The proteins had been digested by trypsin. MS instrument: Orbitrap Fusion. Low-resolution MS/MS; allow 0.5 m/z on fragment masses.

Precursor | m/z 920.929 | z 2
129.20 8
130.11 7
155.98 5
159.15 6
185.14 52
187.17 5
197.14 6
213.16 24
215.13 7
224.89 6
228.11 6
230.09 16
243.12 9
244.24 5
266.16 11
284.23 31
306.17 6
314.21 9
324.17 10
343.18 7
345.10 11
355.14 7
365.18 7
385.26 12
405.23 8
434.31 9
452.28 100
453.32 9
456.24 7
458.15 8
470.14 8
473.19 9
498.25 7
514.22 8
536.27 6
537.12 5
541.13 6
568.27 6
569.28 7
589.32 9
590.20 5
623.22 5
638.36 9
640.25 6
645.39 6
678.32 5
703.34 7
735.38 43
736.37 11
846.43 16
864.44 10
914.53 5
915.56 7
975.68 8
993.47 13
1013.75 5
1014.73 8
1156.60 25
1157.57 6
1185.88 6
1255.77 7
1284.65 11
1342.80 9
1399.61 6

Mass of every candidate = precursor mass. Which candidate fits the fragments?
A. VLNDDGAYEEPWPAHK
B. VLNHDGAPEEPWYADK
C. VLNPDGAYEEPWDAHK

A, sequence VLNDDGAYEEPWPAHK. The b and y ions that match come to 11 for A, 1 for B and 6 for C.

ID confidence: almost certain
Peaks accounted for: 129.20 (y_1-H2O); 159.15 (imm W); 185.14 (a_2); 213.16 (b_2); 266.16 (y_2-H2O); 284.23 (y_2); 355.14 (y_3); 434.31 (y_4-H2O); 452.28 (y_4); 453.32 (y_4 iso1); 638.36 (y_5); 735.38 (y_6); 736.37 (y_6 iso1); 846.43 (y_7-H2O); 864.44 (y_7); 993.47 (y_8); 1156.60 (y_9); 1157.57 (y_9 iso1); 1284.65 (y_11); 1399.61 (y_12)